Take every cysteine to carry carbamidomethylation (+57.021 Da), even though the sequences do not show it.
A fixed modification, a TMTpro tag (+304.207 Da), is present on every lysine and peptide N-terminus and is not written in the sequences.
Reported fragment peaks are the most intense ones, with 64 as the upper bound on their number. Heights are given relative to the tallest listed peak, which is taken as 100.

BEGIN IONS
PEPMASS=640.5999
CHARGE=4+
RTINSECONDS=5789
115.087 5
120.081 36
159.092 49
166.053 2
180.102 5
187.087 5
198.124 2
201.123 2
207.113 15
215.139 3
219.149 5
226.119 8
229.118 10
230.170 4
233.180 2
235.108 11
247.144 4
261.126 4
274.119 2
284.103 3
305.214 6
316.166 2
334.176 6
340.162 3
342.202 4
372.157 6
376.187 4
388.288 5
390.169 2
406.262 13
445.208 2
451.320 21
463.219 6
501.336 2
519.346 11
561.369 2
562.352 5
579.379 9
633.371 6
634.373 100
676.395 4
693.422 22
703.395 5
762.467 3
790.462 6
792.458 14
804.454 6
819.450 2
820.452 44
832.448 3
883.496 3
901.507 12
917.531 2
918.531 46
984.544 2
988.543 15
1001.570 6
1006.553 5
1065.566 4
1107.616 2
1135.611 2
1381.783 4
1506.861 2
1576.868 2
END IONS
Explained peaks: y1 = 451.320; y2 = 579.379; y3 = 693.422; y5 = 918.531; y6 = 1065.566; b1 = 406.262; b2 = 519.346; b3 = 634.373; b4 = 820.452; b6 = 1006.553; y2-H2O = 561.369; y2-NH3 = 562.352; y3-NH3 = 676.395; y4-NH3 = 804.454; y6-CH4SO = 1001.570; y11-CH4SO = 1576.868; b2-H2O = 501.336; b5-H2O = 901.507; b6-H2O = 988.543; b7-H2O = 1135.611; a4 = 792.458; int PQ-CO = 198.124; int ID-CO = 201.123; int SF-CO = 207.113; int FV-CO = 219.149; int PQ = 226.119; int ID = 229.118; int SF = 235.108; int FV = 247.144; int IM(+15.99) = 261.126; int VSF-H2O = 316.166; int VSF = 334.176; int PQN = 340.162; int VEI = 342.202; int EIM(+15.99)-H2O = 372.157; int FVE = 376.187; int EIM(+15.99) = 390.169; int SFVE = 463.219; Imm-F = 120.081; Imm-W = 159.092; tag ion = 305.214
What it could be:
  TIDWVSFVEIM(+15.99)PQNQK, probability 99%
Mods: oxidation on M11
Precursor error: +0.2 ppm
Bond coverage: 10 of 15

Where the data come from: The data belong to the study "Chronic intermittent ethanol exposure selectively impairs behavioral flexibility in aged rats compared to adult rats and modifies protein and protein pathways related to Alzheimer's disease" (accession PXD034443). The sample was obtained from Rattus norvegicus. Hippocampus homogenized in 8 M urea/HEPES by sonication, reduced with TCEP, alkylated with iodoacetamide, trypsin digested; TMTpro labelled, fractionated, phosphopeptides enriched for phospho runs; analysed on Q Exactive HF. Conditions of this sample: material: hippocampus; time: young adult (8 weeks old at start); tmt mix: ethanol gavage and water gavage rats; fraction: 10. Protease: trypsin. Mass spectrometer: Q Exactive HF.